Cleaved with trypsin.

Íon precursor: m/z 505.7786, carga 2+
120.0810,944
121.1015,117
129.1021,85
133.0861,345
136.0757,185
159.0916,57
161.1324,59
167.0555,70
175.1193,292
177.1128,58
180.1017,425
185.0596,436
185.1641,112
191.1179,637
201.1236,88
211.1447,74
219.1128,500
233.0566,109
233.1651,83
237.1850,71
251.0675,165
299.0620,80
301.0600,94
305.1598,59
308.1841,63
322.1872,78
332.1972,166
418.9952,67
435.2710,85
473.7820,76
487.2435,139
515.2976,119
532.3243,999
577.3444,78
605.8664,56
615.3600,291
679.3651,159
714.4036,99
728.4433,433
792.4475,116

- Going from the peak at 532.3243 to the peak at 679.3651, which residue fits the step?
  The observed gap, 147.0408, agrees with the residue mass of methionine (M) with oxidation, 147.0354.

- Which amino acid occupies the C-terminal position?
  The residue is arginine (R).

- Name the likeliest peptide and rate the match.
  1) AFLM[Oxidation]PLFR | confident

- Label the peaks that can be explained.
  120.0810 imm. F, 175.1193 y1+, 191.1179 a2+, 211.1447 internal PL, 219.1128 b2+, 305.1598 y2-NH3+, 322.1872 y2+, 332.1972 b3+, 435.2710 y3+, 473.7820 precursor-CH4SO++, 515.2976 y4-NH3+, 532.3243 y4+, 615.3600 y5-CH4SO+, 679.3651 y5+, 728.4433 y6-CH4SO+, 792.4475 y6+

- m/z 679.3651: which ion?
  The annotation at m/z 679.3651 is y5+, which stands for the last 5 residues (MPLFR), charge 1+.